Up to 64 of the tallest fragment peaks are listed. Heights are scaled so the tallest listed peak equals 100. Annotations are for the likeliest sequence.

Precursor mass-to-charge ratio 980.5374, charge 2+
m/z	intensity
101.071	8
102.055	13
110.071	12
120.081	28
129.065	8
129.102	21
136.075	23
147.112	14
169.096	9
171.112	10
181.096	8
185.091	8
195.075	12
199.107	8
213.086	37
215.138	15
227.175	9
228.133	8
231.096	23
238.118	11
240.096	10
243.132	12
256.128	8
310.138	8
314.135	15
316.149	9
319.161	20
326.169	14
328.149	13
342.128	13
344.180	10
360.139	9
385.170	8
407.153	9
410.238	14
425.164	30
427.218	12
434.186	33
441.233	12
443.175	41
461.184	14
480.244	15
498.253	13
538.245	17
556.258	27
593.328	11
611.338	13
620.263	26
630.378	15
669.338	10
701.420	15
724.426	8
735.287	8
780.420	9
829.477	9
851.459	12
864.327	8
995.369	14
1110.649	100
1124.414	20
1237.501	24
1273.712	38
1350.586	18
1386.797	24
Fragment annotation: 101.071 -> Imm-Q, 102.055 -> a1, 129.065 -> internal-AG, 129.102 -> y1-18, 136.075 -> Imm-Y, 147.112 -> y1, 169.096 -> internal-PA, 171.112 -> internal-GL, 213.086 -> b2-18, 215.138 -> internal-TI, 227.175 -> internal-IL, 231.096 -> b2, 243.132 -> internal-LE, 326.169 -> internal-ETI-18, 342.128 -> b3-18, 344.180 -> internal-ETI, 360.139 -> b3, 410.238 -> internal-PAIQ, 443.175 -> b4-18, 461.184 -> b4, 556.258 -> b5-18, 630.378 -> y6, 669.338 -> b6-18, 701.420 -> y7, 829.477 -> y8, 1110.649 -> y11, 1273.712 -> y12, 1386.797 -> y13
Possible identities:
* ETETILYPAIQAGLEALK: 0.99
PTMs: none
Monoisotopic mass: 1959.0565 Da
Precursor error: +1.9 ppm
Protein match: Secretory 24CD, isoform C (Sec24CD, M9PC99)
Organism: Drosophila melanogaster

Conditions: Sample species: Drosophila melanogaster. Sample conditions: strain: w1118; material: ovary; genotype: wild type (control); time: 3-5 days old; treatment: Nxf3 immunoprecipitation; extract: anti-Nxf3 immunoprecipitate, on-bead trypsin digest. Protein digestion was performed with trypsin. The measurements used Q Exactive HF as the mass spectrometer and HCD for fragmentation.